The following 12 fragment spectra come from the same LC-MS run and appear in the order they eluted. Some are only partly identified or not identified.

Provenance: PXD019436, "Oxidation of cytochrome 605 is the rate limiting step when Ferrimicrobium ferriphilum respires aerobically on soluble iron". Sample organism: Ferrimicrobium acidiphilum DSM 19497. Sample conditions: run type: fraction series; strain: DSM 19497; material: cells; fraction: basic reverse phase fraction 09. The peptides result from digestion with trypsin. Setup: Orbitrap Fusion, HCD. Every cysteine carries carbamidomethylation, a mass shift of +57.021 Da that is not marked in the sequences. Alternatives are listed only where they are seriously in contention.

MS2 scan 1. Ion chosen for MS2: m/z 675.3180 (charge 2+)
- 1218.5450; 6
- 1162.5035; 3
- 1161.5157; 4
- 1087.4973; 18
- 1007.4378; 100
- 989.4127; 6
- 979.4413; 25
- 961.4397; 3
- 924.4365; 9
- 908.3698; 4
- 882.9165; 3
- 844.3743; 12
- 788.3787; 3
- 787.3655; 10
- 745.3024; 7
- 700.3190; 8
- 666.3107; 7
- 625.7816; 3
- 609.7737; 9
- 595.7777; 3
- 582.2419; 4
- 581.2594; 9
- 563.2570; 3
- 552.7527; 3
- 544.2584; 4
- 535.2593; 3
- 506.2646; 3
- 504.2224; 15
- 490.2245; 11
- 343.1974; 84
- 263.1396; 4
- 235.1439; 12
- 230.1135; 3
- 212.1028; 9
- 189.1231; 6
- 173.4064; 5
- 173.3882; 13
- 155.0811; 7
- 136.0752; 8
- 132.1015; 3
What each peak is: 132.1015 [y1], 189.1231 [y2], 343.1974 [y4], 506.2646 [y5], 924.4365 [y9], 1087.4973 [y10], 544.2584 [y10^2], 625.7816 [y11^2], 263.1396 [b2], 563.2570 [b4], 700.3190 [b5], 787.3655 [b6], 844.3743 [b7], 1007.4378 [b8], 504.2224 [b8^2], 552.7527 [b9^2], 1161.5157 [b10], 581.2594 [b10^2], 1218.5450 [b11], 609.7737 [b11^2], 989.4127 [b8-H2O], 235.1439 [a2], 979.4413 [a8], 666.3107 [p-H2O^2], 155.0811 [internal PG], 212.1028 [internal PGG], 136.0752 [immonium Y]
Putative peptide: VYYHHSGYPGGL
Match probability: 99%

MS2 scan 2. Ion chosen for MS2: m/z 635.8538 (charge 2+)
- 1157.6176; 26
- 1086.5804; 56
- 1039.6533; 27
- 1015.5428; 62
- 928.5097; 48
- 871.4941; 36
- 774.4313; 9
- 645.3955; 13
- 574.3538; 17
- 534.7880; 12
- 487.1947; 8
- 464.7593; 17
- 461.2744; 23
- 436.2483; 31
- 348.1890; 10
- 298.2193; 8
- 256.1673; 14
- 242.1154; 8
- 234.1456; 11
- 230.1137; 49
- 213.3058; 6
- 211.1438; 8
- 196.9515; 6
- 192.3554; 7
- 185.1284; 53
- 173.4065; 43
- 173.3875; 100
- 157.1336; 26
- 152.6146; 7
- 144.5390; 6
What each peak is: 234.1456 [y2], 348.1890 [y3], 461.2744 [y4], 574.3538 [y5], 645.3955 [y6], 774.4313 [y7], 871.4941 [y8], 436.2483 [y8^2], 928.5097 [y9], 464.7593 [y9^2], 1015.5428 [y10], 1086.5804 [y11], 1157.6176 [y12], 185.1284 [b2], 256.1673 [b3], 534.7880 [y11-H2O^2], 157.1336 [a2], 230.1137 [internal AAS], 242.1154 [internal SGP]
Putative peptide: IAASGPQ[Deamidated]AILNSK
Match probability: 98%

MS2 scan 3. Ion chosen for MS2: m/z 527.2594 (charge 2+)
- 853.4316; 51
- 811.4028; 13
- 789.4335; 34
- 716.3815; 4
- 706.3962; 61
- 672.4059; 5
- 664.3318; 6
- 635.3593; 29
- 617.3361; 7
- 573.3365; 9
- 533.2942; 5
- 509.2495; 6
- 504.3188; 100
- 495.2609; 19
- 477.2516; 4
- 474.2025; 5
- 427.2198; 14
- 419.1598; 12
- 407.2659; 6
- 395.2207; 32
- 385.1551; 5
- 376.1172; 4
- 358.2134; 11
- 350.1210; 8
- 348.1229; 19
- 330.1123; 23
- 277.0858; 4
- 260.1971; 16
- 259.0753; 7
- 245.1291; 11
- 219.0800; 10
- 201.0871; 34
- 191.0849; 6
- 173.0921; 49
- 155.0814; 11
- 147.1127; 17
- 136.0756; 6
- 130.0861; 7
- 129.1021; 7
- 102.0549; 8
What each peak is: 147.1127 [y1], 260.1971 [y2], 407.2659 [y3], 504.3188 [y4], 635.3593 [y5], 706.3962 [y6], 853.4316 [y7], 427.2198 [y7^2], 201.0871 [b2], 348.1229 [b3], 419.1598 [b4], 129.1021 [y1-H2O], 130.0861 [y1-NH3], 789.4335 [y7-CH4SO], 395.2207 [y7-CH4SO^2], 330.1123 [b3-H2O], 173.0921 [a2], 495.2609 [p-CH4SO^2], 191.0849 [internal M[Oxidation]A-CO], 219.0800 [internal M[Oxidation]A], 245.1291 [internal PF], 277.0858 [internal Q[Deamidated]M[Oxidation]], 350.1210 [internal M[Oxidation]AM], 358.2134 [internal PFL]
Putative peptide: AQ[Deamidated]M[Oxidation]AMPFLK
Match probability: 98%

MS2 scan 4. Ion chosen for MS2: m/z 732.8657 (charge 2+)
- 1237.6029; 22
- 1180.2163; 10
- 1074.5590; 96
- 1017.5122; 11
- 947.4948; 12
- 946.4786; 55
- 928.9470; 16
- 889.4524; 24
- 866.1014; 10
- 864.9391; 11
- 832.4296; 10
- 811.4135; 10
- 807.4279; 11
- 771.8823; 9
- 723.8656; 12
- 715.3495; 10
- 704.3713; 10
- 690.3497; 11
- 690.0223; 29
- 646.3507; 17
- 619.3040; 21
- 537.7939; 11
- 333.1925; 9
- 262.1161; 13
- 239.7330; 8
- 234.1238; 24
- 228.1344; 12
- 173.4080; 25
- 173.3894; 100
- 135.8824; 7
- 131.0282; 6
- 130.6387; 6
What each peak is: 646.3507 [y6], 832.4296 [y7], 889.4524 [y8], 946.4786 [y9], 1017.5122 [y10], 1237.6029 [y12], 619.3040 [y12^2], 228.1344 [b2], 723.8656 [p-H2O^2]
Putative peptide: LNYGAGGWEAATVR
Match probability: 90%

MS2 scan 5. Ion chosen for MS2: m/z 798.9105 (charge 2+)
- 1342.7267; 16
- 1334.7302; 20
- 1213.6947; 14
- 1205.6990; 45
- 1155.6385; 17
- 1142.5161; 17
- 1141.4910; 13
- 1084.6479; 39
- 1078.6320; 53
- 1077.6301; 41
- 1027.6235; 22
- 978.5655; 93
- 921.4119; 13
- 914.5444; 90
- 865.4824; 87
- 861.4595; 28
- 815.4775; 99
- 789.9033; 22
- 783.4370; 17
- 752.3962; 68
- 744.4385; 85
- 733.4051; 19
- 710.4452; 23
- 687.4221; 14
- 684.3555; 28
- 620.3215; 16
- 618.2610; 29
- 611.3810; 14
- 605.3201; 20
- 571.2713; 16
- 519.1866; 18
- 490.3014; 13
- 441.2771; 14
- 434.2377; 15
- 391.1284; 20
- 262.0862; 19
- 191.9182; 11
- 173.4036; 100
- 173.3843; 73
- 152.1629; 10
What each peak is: 490.3014 [y4], 605.3201 [y5], 752.3962 [y6], 865.4824 [y7], 978.5655 [y8], 1077.6301 [y9], 1205.6990 [y10], 1334.7302 [y11], 262.0862 [b2], 391.1284 [b3], 519.1866 [b4], 618.2610 [b5], 789.9033 [p-NH3^2], 1078.6320 [y9 M+1]
Putative peptide: M[Oxidation]NEQVIIFDTTLR via the M+1 peak
Match probability: 99%

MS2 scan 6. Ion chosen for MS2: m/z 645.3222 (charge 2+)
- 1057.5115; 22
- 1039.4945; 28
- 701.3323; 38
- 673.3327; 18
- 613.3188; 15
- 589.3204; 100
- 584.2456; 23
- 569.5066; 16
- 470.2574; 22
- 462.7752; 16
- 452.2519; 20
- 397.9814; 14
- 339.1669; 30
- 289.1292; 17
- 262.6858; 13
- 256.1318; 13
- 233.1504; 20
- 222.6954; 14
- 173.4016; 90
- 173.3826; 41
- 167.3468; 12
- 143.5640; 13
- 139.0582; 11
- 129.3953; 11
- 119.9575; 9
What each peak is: 233.1504 [y2], 589.3204 [y6], 701.3323 [b7], 1057.5115 [b11], 584.2456 [b6-H2O], 1039.4945 [b11-H2O], 673.3327 [a7], 470.2574 [internal PSATL]
Putative peptide: GGVSWDVPSATLT
Match probability: 60%

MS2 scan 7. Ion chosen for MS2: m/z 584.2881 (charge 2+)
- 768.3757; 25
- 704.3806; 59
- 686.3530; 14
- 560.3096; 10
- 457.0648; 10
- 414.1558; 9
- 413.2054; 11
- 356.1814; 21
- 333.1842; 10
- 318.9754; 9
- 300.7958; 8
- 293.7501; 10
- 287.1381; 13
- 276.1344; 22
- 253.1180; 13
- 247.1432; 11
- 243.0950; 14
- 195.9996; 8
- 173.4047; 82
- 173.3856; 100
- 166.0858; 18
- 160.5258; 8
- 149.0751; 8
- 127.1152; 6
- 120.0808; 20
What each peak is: 166.0858 [y1], 253.1180 [y2], 276.1344 [b2], 686.3530 [b6], 120.0808 [immonium F]
Putative peptide: FQLPAEAASSF
Match probability: 85%

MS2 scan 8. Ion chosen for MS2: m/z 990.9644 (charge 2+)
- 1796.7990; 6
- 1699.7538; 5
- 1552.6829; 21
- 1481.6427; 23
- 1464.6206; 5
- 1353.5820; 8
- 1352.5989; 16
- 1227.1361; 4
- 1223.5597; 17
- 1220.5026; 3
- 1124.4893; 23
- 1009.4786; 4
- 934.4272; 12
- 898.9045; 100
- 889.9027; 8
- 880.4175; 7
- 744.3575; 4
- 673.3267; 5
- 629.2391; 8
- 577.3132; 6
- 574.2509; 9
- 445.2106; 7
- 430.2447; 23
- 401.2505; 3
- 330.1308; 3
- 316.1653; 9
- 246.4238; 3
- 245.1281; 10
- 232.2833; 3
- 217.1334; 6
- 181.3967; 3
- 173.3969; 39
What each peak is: 430.2447 [y3], 577.3132 [y4], 880.4175 [y7], 1124.4893 [y9], 1223.5597 [y10], 1352.5989 [y11], 1481.6427 [y12], 1552.6829 [y13], 1699.7538 [y14], 1796.7990 [y15], 898.9045 [y15^2], 934.4272 [y16^2], 316.1653 [y2-NH3], 1464.6206 [y12-NH3], 889.9027 [y15-H2O^2], 217.1334 [internal PF-CO], 245.1281 [internal PF], 330.1308 [internal AQ[Deamidated]E], 445.2106 [internal PFAQ[Deamidated]], 574.2509 [internal PFAQ[Deamidated]E]
Putative peptide: IAPFAQ[Deamidated]EVDESESFPWK
Match probability: 95%

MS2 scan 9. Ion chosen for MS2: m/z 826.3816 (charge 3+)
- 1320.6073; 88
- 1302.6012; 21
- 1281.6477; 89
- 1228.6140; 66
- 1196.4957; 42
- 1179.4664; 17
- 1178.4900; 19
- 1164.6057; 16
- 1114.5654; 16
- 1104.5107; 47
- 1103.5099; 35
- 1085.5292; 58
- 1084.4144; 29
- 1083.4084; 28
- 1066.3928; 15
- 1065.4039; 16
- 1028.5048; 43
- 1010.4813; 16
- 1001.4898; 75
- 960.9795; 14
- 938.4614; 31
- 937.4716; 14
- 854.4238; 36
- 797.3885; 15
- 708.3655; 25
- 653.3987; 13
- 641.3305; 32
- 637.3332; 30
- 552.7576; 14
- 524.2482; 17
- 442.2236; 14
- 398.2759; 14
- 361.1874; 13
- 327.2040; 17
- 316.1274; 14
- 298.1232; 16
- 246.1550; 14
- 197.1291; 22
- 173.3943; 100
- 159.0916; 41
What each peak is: 246.1550 [y2], 361.1874 [y3], 524.2482 [y4], 637.3332 [y5], 708.3655 [y6], 938.4614 [y8], 1085.5292 [y9], 1281.6477 [y11], 641.3305 [y11^2], 1083.4084 [b10], 1196.4957 [b11], 1065.4039 [b10-H2O], 1178.4900 [b11-H2O], 1179.4664 [b11-NH3], 1084.4144 [b10 M+1]
Putative peptide: SM[Oxidation]GNFGQN[Deamidated]TEIPVFTEALYDAR
Match probability: 45%
Could also be: SM[Oxidation]GN[Deamidated]FGQNTEIPVFTEALYDAR 35%; SM[Oxidation]GNFGQ[Deamidated]NTEIPVFTEALYDAR 10%

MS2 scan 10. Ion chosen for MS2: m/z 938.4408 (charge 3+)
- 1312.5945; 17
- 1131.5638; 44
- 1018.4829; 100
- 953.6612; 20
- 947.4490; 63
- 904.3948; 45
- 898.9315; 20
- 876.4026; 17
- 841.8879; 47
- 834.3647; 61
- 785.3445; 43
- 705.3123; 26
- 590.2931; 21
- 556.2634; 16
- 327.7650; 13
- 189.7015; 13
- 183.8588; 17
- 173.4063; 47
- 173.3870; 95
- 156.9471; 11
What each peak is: 590.2931 [y5], 705.3123 [y6], 834.3647 [y7], 947.4490 [y8], 1018.4829 [y9], 1131.5638 [y10], 556.2634 [b5], 904.3948 [b8], 785.3445 [b13^2], 841.8879 [b14^2], 876.4026 [a8]
Putative peptide: EHFAAYGQPYFEELIALEDAQSQ[Deamidated]R
Match probability: 50%
Could also be: EHFAAYGQPYFEELIALEDAQ[Deamidated]SQR 40%
Too few site-determining ions to place the modification firmly.

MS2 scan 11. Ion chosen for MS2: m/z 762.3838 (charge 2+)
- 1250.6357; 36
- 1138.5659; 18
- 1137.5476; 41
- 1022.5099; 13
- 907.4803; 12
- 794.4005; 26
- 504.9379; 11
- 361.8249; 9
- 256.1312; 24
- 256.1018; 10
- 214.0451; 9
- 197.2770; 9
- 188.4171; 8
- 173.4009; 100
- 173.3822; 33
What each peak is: 794.4005 [y6], 907.4803 [y7], 1022.5099 [y8], 1137.5476 [y9], 1250.6357 [y10], 256.1312 [b3-H2O]
Putative peptide: SSVIDN[Deamidated]LLEDYVR
Match probability: 90%

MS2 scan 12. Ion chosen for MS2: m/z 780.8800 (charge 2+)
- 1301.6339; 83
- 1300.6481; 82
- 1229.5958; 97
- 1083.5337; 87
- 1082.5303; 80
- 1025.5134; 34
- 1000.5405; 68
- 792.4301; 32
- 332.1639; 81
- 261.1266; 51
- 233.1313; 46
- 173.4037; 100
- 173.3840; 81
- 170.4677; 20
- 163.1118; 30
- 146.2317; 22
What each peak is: 1025.5134 [y8], 1082.5303 [y9], 1229.5958 [y10], 1300.6481 [y11], 261.1266 [b2], 332.1639 [b3], 233.1313 [a2], 1083.5337 [y9 M+1]
Putative peptide: M[Oxidation]IAFGFLDSW[Dioxidation]LGR
Match probability: 35%